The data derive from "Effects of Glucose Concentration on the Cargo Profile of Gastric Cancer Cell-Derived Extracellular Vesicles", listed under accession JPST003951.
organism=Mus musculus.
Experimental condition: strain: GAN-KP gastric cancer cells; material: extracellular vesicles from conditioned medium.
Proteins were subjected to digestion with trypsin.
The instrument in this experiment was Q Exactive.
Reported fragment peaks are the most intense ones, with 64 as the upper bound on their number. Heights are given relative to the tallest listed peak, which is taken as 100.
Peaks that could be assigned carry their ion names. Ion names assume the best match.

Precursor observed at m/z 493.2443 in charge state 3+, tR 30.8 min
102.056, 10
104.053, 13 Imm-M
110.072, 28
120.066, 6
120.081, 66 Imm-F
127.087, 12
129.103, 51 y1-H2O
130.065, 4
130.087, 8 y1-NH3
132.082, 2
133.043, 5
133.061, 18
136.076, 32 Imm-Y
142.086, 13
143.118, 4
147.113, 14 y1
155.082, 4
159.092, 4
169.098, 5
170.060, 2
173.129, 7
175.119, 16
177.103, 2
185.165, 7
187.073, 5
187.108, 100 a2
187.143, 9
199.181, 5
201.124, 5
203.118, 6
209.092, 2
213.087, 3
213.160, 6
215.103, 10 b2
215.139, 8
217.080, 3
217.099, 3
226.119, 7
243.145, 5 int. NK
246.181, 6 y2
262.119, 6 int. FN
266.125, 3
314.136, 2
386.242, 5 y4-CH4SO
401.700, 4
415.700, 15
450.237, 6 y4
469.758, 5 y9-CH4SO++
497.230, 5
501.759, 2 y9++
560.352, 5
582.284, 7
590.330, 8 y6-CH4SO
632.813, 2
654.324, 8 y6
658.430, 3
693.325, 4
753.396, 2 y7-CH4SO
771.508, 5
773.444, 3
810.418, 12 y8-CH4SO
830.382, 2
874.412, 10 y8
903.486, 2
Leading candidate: DVFNKGYGFGM[+15.9949]VK
Match confidence: 0.99
PTMs: oxidation on M11 | Chemical formula: C68H100N16O19S | Calculated monoisotopic mass: 1476.7071 Da | Matched intensity: 57% | From protein: Non-selective voltage-gated ion channel VDAC3 (Vdac3, Q60931) | Position in protein: 16-28 | Neutral mass: 1476.711 Da | Stretches of unproven order: D1-V2, F3-N4, G6-Y7, G8-F9, G10-M11